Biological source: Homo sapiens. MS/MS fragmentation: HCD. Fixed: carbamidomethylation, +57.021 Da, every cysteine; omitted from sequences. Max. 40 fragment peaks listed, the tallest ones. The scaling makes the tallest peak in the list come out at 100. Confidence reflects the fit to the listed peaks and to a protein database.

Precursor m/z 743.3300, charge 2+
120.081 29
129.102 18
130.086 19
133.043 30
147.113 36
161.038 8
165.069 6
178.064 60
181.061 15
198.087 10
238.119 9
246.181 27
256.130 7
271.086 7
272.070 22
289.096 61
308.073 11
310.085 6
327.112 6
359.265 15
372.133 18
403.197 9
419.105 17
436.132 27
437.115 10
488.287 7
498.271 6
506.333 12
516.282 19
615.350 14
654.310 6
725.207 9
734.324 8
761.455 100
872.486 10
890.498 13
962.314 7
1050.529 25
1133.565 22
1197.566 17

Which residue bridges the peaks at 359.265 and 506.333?
Peak-to-peak difference 147.068; matches phenylalanine (F), residue mass 147.068.

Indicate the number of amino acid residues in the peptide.
Peptide length = 12 residues.

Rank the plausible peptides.
CQM(ox)CEPGTFLVK
Assignment confidence: high

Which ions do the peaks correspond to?
y(1) at 147.113; y(2) at 246.181; y(3) at 359.265; y(4) at 506.333; y(7) at 761.455; y(8) at 890.498; y(9) at 1050.529; y(10) at 1197.566; b(2) at 289.096; b(3) at 436.132; b(5) at 725.207; y(1)-H2O at 129.102; y(1)-NH3 at 130.086; y(8)-H2O at 872.486; y(10)-CH4SO at 1133.565; y(11)-H2O(2+) at 654.310; b(2)-H2O at 271.086; b(2)-NH3 at 272.070; b(3)-CH4SO at 372.133; b(3)-NH3 at 419.105; b(8)-H2O at 962.314; a(1) at 133.043; parent-H2O(2+) at 734.324; internal PGT-H2O at 238.119; internal PGT at 256.130; internal M(ox)C at 308.073; internal PGTF at 403.197; internal M(ox)CE at 437.115; internal PGTFL at 516.282; internal PGTFLV at 615.350; imm(F) at 120.081

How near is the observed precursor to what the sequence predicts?
The error is -0.5 ppm, given a calculated m/z of 743.3304.

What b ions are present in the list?
b2, b3 and b5.

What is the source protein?
CD27 antigen (CD27, P26842), residues 40 to 51.

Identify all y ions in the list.
y1, y2, y3, y4, y7, y8, y9 and y10.